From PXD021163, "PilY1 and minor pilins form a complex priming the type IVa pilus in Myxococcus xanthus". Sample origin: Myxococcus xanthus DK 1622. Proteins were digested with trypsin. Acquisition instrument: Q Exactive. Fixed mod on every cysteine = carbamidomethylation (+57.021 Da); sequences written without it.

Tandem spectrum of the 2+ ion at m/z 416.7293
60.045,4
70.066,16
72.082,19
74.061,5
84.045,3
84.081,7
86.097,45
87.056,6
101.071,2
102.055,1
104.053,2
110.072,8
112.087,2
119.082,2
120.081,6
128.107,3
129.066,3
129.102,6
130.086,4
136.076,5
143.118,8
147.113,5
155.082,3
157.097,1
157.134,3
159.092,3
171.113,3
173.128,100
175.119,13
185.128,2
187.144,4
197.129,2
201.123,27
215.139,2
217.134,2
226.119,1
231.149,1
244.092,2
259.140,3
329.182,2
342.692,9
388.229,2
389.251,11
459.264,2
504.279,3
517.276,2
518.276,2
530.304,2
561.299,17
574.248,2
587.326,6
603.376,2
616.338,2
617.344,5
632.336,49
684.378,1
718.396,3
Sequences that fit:
  SLAGDITR [very strong, 99%]
PTMs: none
Calculated mass: 831.4450 Da
Cleavages seen: 5 of 7
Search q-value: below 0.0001
Protein match: Tetratricopeptide repeat protein (MXAN_4870, Q1D2U5)
Residues: 67-74
Taxon: Myxococcus xanthus
Peak annotations: 173.128 a2, 632.336 y6, 86.097 Imm-L/I, 201.123 b2, 561.299 y5, 175.119 y1, 389.251 y3, 74.061 Imm-T, 60.045 a1, 187.144 int(IT-28), 259.140 y2-17, 157.134 int(LA-28), 129.066 int(AG), 504.279 y4, 215.139 int(IT), 244.092 int(AGD), 112.087 Imm-R-17, 185.128 int(LA), 197.129 int(IT-18), 329.182 b4, 101.071 int(AG-28)